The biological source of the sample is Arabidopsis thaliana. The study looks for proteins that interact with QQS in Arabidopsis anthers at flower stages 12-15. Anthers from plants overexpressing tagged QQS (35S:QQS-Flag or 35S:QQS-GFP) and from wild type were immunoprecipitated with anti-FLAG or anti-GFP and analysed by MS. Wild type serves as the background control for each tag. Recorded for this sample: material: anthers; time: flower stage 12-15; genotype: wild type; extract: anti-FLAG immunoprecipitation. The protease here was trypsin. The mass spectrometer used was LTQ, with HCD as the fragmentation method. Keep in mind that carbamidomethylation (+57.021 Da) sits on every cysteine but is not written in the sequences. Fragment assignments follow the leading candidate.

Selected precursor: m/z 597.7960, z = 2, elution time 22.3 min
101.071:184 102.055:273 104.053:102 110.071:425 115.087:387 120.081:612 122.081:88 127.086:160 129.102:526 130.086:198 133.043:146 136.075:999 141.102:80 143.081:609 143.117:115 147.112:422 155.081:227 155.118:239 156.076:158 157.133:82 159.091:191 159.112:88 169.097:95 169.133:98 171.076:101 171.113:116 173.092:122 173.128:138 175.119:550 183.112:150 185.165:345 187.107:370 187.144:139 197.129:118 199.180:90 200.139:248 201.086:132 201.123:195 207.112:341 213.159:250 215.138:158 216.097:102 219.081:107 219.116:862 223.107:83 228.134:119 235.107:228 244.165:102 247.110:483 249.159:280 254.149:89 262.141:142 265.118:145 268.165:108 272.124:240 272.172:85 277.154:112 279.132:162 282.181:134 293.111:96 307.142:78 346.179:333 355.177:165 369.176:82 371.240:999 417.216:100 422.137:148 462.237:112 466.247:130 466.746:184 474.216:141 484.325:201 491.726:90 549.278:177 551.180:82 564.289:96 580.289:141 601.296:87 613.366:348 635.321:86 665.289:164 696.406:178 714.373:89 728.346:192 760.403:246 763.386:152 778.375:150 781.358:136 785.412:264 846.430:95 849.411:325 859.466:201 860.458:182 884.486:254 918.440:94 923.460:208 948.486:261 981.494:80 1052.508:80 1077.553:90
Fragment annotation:
- 175.119: y1
- 371.240: y3
- 484.325: y4
- 613.366: y5
- 760.403: y6
- 923.460: y7
- 462.237: y7^2
- 1052.508: y8
- 143.081: b2
- 272.124: b3
- 696.406: y6-CH4SO
- 859.466: y7-CH4SO
- 115.087: a2
- 102.055: imm E
- 104.053: imm M
- 136.075: imm Y
Potential peptides:
1. AAEYM[Oxidation]EIPVR (high)
Modifications: oxidation on M5
Elemental formula: C52H83N13O17S
Theoretical neutral mass: 1193.5751 Da
Error: +2.0 ppm
Cleavages seen: 7 of 9
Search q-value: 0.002